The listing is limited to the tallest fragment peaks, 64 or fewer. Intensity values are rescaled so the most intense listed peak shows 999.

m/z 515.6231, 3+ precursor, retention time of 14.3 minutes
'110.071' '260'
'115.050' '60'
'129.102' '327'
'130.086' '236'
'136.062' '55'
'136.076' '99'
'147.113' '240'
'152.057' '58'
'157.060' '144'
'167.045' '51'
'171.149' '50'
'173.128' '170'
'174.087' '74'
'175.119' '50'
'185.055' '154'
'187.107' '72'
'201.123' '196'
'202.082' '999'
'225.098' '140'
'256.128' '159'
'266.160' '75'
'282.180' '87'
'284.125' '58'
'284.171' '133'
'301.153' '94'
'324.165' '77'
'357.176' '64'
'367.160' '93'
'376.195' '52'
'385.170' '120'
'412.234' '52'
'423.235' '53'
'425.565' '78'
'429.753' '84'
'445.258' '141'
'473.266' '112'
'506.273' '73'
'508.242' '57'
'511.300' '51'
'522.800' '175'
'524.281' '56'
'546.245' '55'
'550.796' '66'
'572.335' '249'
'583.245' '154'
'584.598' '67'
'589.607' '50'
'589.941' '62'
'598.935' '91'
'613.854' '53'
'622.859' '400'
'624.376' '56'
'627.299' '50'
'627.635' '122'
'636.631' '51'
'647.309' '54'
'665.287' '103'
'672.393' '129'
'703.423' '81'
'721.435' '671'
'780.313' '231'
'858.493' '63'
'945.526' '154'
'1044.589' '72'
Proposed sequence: SNVTVVSHPLVQHK, confident
Mods: none
Formula: C68H113N21O20
Bonds covered: 12 of 13
Protein match: Uracil phosphoribosyltransferase (upp, B8GYP3)
Observed mass: 1543.847 Da
What each peak is:
  110.071 Imm-H
  129.102 y1-H2O
  130.086 y1-NH3
  147.113 y1
  173.128 internal VT-CO
  174.087 a2
  185.055 b2-NH3
  187.107 internal VS
  201.123 internal VT
  202.082 b2
  225.098 internal SH
  266.160 y2-H2O
  284.125 b3-NH3
  284.171 y2
  301.153 b3
  324.165 internal VSH
  385.170 b4-NH3
  412.234 y3
  423.235 internal VVSH
  429.753 y7²⁺
  473.266 y8²⁺
  511.300 y4
  522.800 y9²⁺
  572.335 y10²⁺
  613.854 y11-H2O²⁺
  622.859 y11²⁺
  624.376 y5
  672.393 y12²⁺
  721.435 y6
  858.493 y7
  945.526 y8
  1044.589 y9

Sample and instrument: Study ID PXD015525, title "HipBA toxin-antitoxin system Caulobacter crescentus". Sample species: Caulobacter vibrioides NA1000. Conditions of this sample: strain: NA1000; material: cells; genotype: wild type; time: exponential phase; medium: PYE; extract: SCX fraction, IMAC phosphopeptide enrichment. enzyme=trypsin. The measurements used Q Exactive as the mass spectrometer and HCD for fragmentation.